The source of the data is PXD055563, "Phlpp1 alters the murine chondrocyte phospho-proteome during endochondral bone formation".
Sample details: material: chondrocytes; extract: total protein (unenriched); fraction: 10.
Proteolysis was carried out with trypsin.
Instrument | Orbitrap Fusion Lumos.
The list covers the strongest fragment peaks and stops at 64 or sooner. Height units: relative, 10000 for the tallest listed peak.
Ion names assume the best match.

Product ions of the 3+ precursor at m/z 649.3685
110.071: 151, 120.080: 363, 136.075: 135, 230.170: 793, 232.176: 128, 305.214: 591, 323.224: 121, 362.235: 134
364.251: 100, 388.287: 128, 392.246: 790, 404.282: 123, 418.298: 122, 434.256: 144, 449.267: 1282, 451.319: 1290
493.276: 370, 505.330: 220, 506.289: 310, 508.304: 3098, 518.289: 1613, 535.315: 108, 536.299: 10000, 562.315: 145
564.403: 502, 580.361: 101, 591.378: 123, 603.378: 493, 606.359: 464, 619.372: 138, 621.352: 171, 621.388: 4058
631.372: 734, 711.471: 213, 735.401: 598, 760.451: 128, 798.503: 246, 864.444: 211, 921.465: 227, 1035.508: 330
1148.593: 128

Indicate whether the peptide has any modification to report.
Reportable modification: yes; a TMTpro tag on the N-terminus and a TMTpro tag on K12.

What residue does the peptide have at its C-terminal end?
It is lysine (K).

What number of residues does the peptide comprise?
Number of residues: 12.

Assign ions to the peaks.
451.319 [y1 +K[TMTpro]]; 564.403 [y2 +L]; 711.471 [y3 +F]; 798.503 [y4 +S]; 362.235 [b1 +[TMTpro]-G]; 493.276 [b2 +M]; 606.359 [b3 +L]; 735.401 [b4 +E]; 864.444 [b5 +E]; 921.465 [b6 +G]; 1035.508 [b7 +N]; 1148.593 [b8 +L]; 120.080 [imm. F]; 305.214 [tag ion]

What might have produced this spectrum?
[TMTpro]-GMLEEGNLSFLK[TMTpro]
Certainty: confident